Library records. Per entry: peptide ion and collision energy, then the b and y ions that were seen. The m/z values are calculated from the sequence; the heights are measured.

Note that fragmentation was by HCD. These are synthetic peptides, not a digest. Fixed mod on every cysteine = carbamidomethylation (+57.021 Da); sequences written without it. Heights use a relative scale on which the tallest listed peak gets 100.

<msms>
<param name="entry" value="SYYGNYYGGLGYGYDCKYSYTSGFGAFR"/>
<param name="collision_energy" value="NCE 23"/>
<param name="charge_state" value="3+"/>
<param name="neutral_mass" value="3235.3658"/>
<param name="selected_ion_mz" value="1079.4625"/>
<productMz>175.119 251.103 322.187 414.166 450.246 471.187 585.230 597.314 654.336 692.338 741.368 748.294 772.354 829.867 842.416 911.399 939.909 968.378 1005.479 1021.441 1049.952 1092.511 1106.494 1135.005 1138.484 1163.515 1245.047 1255.574 1326.579 1358.569 1383.600 1412.111 1493.642 1543.700 1658.727</productMz>
<y>5 35 4 11 6 3 6 3 9 3 14 14 13 6 16 7 26 1 13 15 49 23 9 25 3 100 90 16 35 3 14 49 24 6 2</y>
<ann>"y1" "b2" "y2" "b3" "y4" "b4" "b5" "y5" "y6" "y12^2" "y7" "b6" "y13^2" "y14^2" "y8" "y15^2" "y16^2" "b8" "y9" "y17^2" "y18^2" "y10" "y19^2" "y20^2" "b10" "y21^2" "y22^2" "y11" "y23^2" "b12" "y24^2" "y25^2" "y26^2" "y13" "y14"</ann>
</msms>

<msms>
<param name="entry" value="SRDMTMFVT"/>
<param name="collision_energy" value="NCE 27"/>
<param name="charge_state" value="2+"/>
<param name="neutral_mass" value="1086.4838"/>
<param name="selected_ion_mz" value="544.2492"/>
<productMz>120.066 219.134 366.202 591.255 722.296 869.364 968.433</productMz>
<y>40 39 2 4 39 100 24</y>
<ann>"y1" "y2" "y3" "b5" "b6" "b7" "b8"</ann>
</msms>

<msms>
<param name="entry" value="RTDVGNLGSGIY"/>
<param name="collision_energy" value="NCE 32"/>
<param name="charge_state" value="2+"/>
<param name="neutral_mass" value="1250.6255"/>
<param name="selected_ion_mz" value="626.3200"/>
<productMz>182.081 295.165 373.183 378.704 407.214 472.251 479.241 643.316 756.400 813.421 900.453 957.475 1070.559</productMz>
<y>44 15 4 5 2 2 5 21 7 7 9 100 14</y>
<ann>"y1" "y2" "b3" "b7^2" "b8^2" "b4" "b10^2" "b6" "b7" "b8" "b9" "b10" "b11"</ann>
</msms>

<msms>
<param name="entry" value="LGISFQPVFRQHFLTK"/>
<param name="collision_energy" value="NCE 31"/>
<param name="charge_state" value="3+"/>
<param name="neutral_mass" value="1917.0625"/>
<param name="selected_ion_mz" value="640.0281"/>
<productMz>147.113 171.113 248.160 284.197 361.245 371.229 508.313 573.327 636.864 637.356 645.372 700.893 773.430 774.428 779.420 817.944 874.486 902.996 1076.600 1272.721</productMz>
<y>6 12 6 4 5 1 4 1 31 17 2 9 1 25 4 100 17 54 2 10</y>
<ann>"y1" "b2" "y2" "b3" "y3" "b4" "y4" "b10^2" "y10^2" "b11^2" "y5" "y11^2" "y6" "y12^2" "b13^2" "y13^2" "y14^2" "y15^2" "y8" "y10"</ann>
</msms>

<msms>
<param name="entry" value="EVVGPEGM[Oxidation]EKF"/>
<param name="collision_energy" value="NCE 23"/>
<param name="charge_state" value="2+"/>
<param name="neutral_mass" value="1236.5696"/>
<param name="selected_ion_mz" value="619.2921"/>
<productMz>166.086 229.118 294.181 328.187 378.665 385.208 423.224 427.192 455.702 505.237 536.753 554.771 570.259 611.304 627.281 668.325 756.323 815.360 853.376 910.398 944.403 1009.466 1072.498 1108.534</productMz>
<y>5 46 5 16 1 7 2 26 45 100 3 3 2 2 13 1 2 1 27 65 2 28 1 1</y>
<ann>"y1" "b2" "y2" "b3" "y6^2" "b4" "y3" "y7^2" "y8^2" "y9^2" "b10^2" "y10^2" "y4" "b6" "y5" "b7" "y6" "b8" "y7" "y8" "b9" "y9" "b10" "y10"</ann>
</msms>